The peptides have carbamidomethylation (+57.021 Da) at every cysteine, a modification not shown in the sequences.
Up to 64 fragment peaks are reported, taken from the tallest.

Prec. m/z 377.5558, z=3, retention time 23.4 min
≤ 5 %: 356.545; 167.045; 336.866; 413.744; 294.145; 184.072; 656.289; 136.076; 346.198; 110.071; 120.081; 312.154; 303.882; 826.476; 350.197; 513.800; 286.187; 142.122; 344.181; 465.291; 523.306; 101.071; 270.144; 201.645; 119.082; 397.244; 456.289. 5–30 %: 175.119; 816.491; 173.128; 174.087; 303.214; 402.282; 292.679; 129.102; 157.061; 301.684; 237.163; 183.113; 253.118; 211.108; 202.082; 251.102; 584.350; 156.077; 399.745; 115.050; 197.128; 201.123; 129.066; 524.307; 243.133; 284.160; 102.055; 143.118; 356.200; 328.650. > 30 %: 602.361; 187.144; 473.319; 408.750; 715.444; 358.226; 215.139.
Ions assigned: 102.055 is E immonium | 173.128 is int. SL-28 | 174.087 is a2 | 175.119 is y1 | 183.113 is int. SL-18 | 184.072 is b2-18 | 187.144 is int. LT-28 | 197.128 is int. LT-18 | 201.123 is int. SL | 201.645 is y3^2+ | 202.082 is b2 | 215.139 is int. LT | 237.163 is y4^2+ | 243.133 is int. LE | 286.187 is y2-17 | 292.679 is y5-18^2+ | 301.684 is y5^2+ | 303.214 is y2 | 344.181 is int. TLE | 358.226 is y6^2+ | 399.745 is y7-18^2+ | 402.282 is y3 | 408.750 is y7^2+ | 456.289 is y4-17 | 465.291 is y8^2+ | 473.319 is y4 | 584.350 is y5-18 | 602.361 is y5 | 715.444 is y6 | 816.491 is y7
Top hit: NSLTLEAVKR
Probability: 99%
Modifications: none | Chemical formula: C48H87N15O16 | Mass error: +0.0 ppm | Explained intensity: 76% | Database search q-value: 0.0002 | Source protein: Phosphopentomutase (PGM2, Q96G03) | Position in protein: 28-37 | Observed mass: 1129.646 Da

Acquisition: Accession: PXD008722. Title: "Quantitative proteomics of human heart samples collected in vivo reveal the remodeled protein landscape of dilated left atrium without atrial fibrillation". The material is from Homo sapiens. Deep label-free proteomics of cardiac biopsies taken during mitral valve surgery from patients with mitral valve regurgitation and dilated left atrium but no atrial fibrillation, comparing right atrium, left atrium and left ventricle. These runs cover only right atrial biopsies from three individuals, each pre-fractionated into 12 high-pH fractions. Recorded for this sample: material: right atrium biopsy; clinical group: mitral valve regurgitation; fraction: 11. Peptides were generated by digestion with trypsin. Instrument: Q Exactive; fragmentation: HCD.